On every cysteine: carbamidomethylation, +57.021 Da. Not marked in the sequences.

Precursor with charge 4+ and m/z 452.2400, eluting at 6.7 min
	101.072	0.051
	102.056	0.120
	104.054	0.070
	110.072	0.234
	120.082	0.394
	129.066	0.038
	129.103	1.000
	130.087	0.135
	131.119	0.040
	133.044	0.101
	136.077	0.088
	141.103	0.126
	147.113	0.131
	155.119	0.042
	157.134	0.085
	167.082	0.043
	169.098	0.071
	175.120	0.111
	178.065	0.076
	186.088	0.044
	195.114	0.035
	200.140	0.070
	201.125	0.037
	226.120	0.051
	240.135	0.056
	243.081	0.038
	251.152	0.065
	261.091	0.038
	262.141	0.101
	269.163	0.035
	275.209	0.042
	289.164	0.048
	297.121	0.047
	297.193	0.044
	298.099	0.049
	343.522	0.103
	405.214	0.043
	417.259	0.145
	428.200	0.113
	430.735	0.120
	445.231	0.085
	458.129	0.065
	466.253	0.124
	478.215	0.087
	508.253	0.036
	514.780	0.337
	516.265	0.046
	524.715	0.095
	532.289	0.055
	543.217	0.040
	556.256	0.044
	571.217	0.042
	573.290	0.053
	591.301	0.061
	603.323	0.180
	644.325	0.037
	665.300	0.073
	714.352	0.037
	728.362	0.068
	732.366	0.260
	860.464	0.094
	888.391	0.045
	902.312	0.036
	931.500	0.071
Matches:
- FKEMELPAKEADKNR | 90%
Modified residues: none
Elemental formula: C78H128N22O25S
Calculated monoisotopic mass: 1804.9142 Da
Bonds covered: 11 of 14
Protein's organism: Homo sapiens
Order not fixed by the main ion series: F1-E3, M4-E5
Annotation: {"y1": 175.120, "y2": 289.164, "y3": 417.259, "y4": 532.289, "y5": 603.323, "y6": 732.366, "y7": 860.464, "y7++": 430.735, "y8": 931.500, "y8++": 466.253, "y9++": 514.780, "y9+++": 343.522, "b3": 405.214, "b5": 665.300, "y6-H2O": 714.352, "int(PAK)": 297.193, "E immonium": 102.056, "M immonium": 104.054, "F immonium": 120.082}

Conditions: The sample under study is from Homo sapiens. Cell culture supernatants (secretome) of IL-1beta stimulated HUVECs were digested and analysed by shotgun LC-MS/MS on a Q Exactive orbitrap. Sample conditions: strain: HUVEC (primary human umbilical vein endothelial cells); material: cell culture supernatant (secretome); treatment: interleukin-1 beta; method: shotgun LC-MS/MS, Q Exactive. The protease here was trypsin. Dissociation method: HCD.